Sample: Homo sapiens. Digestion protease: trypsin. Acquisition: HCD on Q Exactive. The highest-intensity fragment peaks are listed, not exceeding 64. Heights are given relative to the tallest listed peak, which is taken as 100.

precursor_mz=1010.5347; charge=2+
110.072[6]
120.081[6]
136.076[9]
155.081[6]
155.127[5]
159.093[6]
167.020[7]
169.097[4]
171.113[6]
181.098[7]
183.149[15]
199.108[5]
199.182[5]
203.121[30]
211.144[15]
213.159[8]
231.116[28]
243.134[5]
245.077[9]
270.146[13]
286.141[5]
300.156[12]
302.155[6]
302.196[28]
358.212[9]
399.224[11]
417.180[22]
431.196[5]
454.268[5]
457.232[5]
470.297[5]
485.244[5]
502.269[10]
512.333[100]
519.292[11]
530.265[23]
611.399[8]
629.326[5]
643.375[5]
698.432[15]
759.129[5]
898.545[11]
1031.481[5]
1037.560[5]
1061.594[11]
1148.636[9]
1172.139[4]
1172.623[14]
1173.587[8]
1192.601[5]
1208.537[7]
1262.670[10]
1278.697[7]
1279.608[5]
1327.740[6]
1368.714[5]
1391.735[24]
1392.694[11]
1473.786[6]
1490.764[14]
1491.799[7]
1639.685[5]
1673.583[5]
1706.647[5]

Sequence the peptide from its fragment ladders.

The neutral mass calculated from the precursor m/z 1010.5347 and charge 2+ is 2019.055 Da.

y ladder, read from the C-terminal end, beginning with water plus a proton (19.018):
y1 155.127: +136.109 = K(+8.01)
y2 302.196: +147.069 = F
y4 512.333: +210.137 = a gap, perhaps L/I + P
y5 611.399: +99.066 = V
y6 698.432: +87.033 = S
y8 898.545: +200.113 = a gap, perhaps L/I + S, or T + V
y9 1061.594: +163.049 = Y
y10 1148.636: +87.042 = S
y11 1262.670: +114.034 = N
From the final y ion to the full peptide (MH+): 757.39 = residues left unassigned

b series, reading in from the N-terminus, initial value a proton (1.007):
b2 231.116: +230.109 = a gap, perhaps E + T, or M + V
b3 302.155: +71.039 = A
b4 417.180: +115.025 = D
b5 530.265: +113.085 = L/I
b6 629.326: +99.061 = V

From b 629.326, y 1262.670 and the neutral mass: 129.07 = E

Together the steps give (230.109 Da)ADLVENSY(200.113 Da)SV(210.137 Da)FK(+8.01), with each open stretch written as its mass. Leu and Ile weigh the same, so both are written L.

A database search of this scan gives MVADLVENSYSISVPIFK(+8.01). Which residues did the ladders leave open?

230.109 Da is MV, whose residues add up to 230.109.
200.113 Da is SI, whose residues add up to 200.116.
210.137 Da is PI, whose residues add up to 210.137.
The peptide's calculated mass is 2019.048 Da.

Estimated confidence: 0.99
Interpreted peaks: 120.081 F immonium; 136.076 Y immonium; 155.127 y1; 171.113 int VA; 183.149 int PI-CO; 203.121 a2; 211.144 int PI; 213.159 int LV; 231.116 b2; 286.141 int VAD; 300.156 int ADL; 302.155 b3; 302.196 y2; 358.212 int PIF; 399.224 int VADL; 417.180 b4; 457.232 int DLVE; 502.269 a5; 512.333 y4; 530.265 b5; 611.399 y5; 629.326 b6; 698.432 y6; 898.545 y8; 1061.594 y9; 1148.636 y10; 1262.670 y11; 1391.735 y12; 1473.786 y13-NH3